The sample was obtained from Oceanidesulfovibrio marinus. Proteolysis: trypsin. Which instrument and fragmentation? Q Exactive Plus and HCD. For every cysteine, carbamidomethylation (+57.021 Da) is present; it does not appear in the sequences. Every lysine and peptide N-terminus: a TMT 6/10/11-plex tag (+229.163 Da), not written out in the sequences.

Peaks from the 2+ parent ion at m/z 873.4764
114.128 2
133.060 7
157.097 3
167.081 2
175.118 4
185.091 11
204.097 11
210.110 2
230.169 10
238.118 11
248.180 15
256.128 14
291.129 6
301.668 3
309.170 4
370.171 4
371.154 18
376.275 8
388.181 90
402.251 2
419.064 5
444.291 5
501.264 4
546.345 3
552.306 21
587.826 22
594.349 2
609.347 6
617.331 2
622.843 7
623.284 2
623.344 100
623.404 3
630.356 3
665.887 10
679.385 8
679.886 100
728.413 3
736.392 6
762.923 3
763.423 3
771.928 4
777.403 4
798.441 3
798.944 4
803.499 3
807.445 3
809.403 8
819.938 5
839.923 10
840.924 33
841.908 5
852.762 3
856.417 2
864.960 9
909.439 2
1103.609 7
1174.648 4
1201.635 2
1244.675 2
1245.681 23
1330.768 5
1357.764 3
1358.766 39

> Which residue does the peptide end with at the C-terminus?
Asparagine, N.

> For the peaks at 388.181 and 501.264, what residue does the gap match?
The gap is 113.083, which matches leucine or isoleucine (L/I), residue mass 113.084.

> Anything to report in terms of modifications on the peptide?
Modifications to report: none.

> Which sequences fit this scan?
SKEGQDAAIPSAN, 0.99

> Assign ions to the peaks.
133.060 y1, 157.097 internal PS-CO, 167.081 internal PS-H2O, 185.091 internal PS, 204.097 y2, 230.169 tag ion, 238.118 internal PSA-H2O, 256.128 internal PSA, 291.129 y3, 370.171 y4-H2O, 371.154 y4-NH3, 388.181 y4, 501.264 y5, 552.306 b6²⁺, 587.826 b7²⁺, 623.344 b8²⁺, 679.886 b9²⁺, 728.413 b10²⁺, 762.923 b11-H2O²⁺, 763.423 b11-H2O²⁺ iso1, 771.928 b11²⁺, 798.441 b12-H2O²⁺, 798.944 b12-H2O²⁺ iso1, 803.499 b3, 807.445 b12²⁺, 864.960 precursor-NH3²⁺, 1103.609 b6, 1174.648 b7, 1245.681 b8, 1330.768 a9, 1358.766 b9

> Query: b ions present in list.
b3, b6, b7, b8, b9, b10, b11 and b12.

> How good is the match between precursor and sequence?
Computed m/z 873.4753, giving +1.2 ppm error.